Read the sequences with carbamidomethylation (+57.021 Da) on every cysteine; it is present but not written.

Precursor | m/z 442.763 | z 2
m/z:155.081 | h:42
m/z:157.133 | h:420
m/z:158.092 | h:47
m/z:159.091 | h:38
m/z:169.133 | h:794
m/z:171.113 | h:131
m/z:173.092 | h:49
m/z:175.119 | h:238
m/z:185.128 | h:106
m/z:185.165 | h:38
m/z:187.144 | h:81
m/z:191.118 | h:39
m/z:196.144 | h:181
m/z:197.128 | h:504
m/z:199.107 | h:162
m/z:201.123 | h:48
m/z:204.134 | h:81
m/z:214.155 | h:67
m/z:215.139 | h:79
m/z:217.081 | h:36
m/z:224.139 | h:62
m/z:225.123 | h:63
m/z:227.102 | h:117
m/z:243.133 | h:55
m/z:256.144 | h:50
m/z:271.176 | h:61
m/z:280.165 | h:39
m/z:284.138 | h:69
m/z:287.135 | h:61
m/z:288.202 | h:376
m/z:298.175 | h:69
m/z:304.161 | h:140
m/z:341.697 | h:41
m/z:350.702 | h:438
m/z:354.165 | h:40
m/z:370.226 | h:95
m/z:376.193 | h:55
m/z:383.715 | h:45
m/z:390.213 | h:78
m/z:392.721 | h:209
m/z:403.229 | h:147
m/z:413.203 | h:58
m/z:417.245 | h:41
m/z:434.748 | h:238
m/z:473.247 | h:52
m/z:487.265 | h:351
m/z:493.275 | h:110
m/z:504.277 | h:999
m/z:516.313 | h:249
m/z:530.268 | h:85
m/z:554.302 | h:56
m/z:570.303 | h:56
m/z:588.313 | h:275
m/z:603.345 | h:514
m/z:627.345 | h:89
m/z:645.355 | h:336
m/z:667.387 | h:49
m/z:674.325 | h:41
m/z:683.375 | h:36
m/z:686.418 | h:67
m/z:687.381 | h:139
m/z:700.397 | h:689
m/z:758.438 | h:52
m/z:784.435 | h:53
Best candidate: ALPVSEIR [firm]
Share of listed intensity explained: 40%
Cleavages seen: 6 of 7
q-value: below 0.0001
Organism: Ruegeria pomeroyi
Peak labels: 504.277: y4, 700.397: y6, 603.345: y5, 350.702: y6++, 157.133: a2, 288.202: y2, 175.119: y1, 185.128: b2, 271.176: y2-NH3, 413.203: internal PVSE, 158.092: y1-NH3, 341.697: y6-H2O++, 417.245: y3, 683.375: y6-NH3
Likely also present: TPVTPWGK (2+), giving 199.107: b2, 204.134: y2, 298.175: b3, 390.213: y3, 487.265: y4, 588.313: y5, 687.381: y6, 784.435: y7

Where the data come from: Organisms in this study: Alteromonas macleodii and Ruegeria pomeroyi DSS-3. The sample: strain: DSS-3; material: cells; medium: acetate. Enzymatic digestion was performed using trypsin. MS/MS acquired on Orbitrap Fusion.